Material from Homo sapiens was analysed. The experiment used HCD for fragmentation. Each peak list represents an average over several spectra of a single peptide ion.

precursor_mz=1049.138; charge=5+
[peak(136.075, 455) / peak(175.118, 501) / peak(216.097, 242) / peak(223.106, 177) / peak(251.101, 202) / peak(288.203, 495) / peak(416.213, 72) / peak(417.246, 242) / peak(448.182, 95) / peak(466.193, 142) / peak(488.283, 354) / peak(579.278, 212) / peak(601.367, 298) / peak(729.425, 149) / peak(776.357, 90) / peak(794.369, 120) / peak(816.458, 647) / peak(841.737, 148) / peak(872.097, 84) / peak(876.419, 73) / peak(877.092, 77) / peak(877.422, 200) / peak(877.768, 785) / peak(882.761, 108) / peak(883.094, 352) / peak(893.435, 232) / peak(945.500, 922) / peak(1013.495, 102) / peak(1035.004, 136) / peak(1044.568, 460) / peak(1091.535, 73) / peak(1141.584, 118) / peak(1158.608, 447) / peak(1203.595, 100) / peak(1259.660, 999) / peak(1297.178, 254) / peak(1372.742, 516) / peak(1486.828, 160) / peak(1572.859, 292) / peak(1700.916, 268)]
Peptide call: IELQAQHNLRDSLENTLTESEARYSSQLSQVQSLITNVESQLAEIR 90%
Intensity explained: 72% | Order not fixed by the main ion series: I1-R23, Y24-V31, S33-L34
Peak labels: Y immonium (136.075), y1+ (175.118), internal-NT (216.097), internal-YS-CO (223.106), internal-YS (251.101), y2+ (288.203), internal-SSQL (416.213), y3+ (417.246), internal-YSSQ (466.193), y4+ (488.283), y5+ (601.367), y6+ (729.425), y7+ (816.458), y8+ (945.500), y9+ (1044.568), y10-NH3+ (1141.584), y10+ (1158.608), y11+ (1259.660), y23++ (1297.178), y12+ (1372.742), y14+ (1572.859), y15+ (1700.916)